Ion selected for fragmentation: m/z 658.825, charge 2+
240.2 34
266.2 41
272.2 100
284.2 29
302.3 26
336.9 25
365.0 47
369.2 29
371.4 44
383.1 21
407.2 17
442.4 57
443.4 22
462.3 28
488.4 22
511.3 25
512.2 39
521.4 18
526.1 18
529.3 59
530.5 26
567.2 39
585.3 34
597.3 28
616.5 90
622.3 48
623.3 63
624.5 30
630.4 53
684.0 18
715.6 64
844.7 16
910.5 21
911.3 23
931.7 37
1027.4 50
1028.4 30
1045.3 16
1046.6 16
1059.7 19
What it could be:
1) QEQSEVSSAVPR - 0.99
Modifications: none; Molecular formula: C53H89N17O22; Calculated mass: 1315.6368 Da; Explained intensity: 44%; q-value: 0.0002; Source protein: Penicillin-binding protein 2A (pbpA, P54488); Position in protein: 58-69; Observed mass: 1315.635 Da; Order not shown by the fragments: Q1-E2, P11-R12
Identified fragments:
240.2 34 b2-H2O
266.2 41 ?
272.2 100 y2
284.2 29 ?
302.3 26 ?
336.9 25 ?
365.0 47 ?
369.2 29 b3-NH3
371.4 44 y3
383.1 21 ?
407.2 17 ?
442.4 57 y4
443.4 22 y4 M+1
462.3 28 ?
488.4 22 ?
511.3 25 ?
512.2 39 ?
521.4 18 y10-H2O++
526.1 18 ?
529.3 59 y5
530.5 26 ?
567.2 39 ?
585.3 34 b5-NH3
597.3 28 ?
616.5 90 y6
622.3 48 ?
623.3 63 ?
624.5 30 ?
630.4 53 ?
684.0 18 ?
715.6 64 y7
844.7 16 y8
910.5 21 ?
911.3 23 ?
931.7 37 y9
1027.4 50 ?
1028.4 30 ?
1045.3 16 ?
1046.6 16 ?
1059.7 19 y10

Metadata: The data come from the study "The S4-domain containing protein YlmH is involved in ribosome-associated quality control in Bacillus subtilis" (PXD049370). The origin of the sample is Bacillus subtilis subsp. subtilis str. 168. The study looks for new ribosome rescue factors in Bacillus subtilis and identifies YlmH as a ribosome-associated quality control factor. Proteomics of anti-FLAG pull-downs (YlmH-FLAG, other tagged proteins and an untagged control) confirmed that YlmH co-purifies with 50S ribosomal subunit proteins. Recorded for this sample: strain: 168; material: cells; medium: LB; extract: anti-FLAG affinity pull-down, in-gel tryptic digest. Proteins were digested with trypsin. Acquisition was done on Q Exactive Plus. Fragment m/z values are accurate only to about 0.5.